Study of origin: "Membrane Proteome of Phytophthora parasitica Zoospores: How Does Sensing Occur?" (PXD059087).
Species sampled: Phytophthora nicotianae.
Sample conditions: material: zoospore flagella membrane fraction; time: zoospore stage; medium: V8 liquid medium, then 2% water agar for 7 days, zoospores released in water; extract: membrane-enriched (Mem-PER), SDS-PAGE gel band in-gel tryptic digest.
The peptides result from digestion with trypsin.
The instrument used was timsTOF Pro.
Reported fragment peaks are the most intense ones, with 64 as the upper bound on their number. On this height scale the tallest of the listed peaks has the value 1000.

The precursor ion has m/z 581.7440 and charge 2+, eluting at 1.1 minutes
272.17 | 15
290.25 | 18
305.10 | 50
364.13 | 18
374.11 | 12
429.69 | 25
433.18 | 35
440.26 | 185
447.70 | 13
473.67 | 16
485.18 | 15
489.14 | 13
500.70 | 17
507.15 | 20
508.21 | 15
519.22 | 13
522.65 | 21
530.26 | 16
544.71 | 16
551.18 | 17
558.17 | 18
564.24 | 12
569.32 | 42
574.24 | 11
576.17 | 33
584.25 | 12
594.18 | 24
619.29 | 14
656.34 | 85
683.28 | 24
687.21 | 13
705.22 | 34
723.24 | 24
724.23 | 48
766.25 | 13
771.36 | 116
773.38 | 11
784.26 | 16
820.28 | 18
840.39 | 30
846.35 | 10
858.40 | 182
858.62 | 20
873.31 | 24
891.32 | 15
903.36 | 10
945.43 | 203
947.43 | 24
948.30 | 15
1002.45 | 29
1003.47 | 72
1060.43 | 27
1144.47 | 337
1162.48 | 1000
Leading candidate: C(cam)GSSDSEPAPR
Conf.: secure, 99%
Close rivals: none close
Chemical formula: C44H71N15O20S; Mass error: +1.2 ppm; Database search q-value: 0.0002
Annotation:
y_2+	272.17
b_3+	305.10
b_4-H2O+	374.11
y_4+	440.26
b_5-H2O+	489.14
b_5+	507.15
b_6-H2O+	576.17
b_6+	594.18
y_6+	656.34
b_7-H2O+	705.22
b_7+	723.24
y_7+	771.36
b_8+	820.28
y_8-H2O+	840.39
y_8+	858.40
b_9-H2O+	873.31
b_9+	891.32
y_9+	945.43
y_10+	1002.45
precursor+	1162.48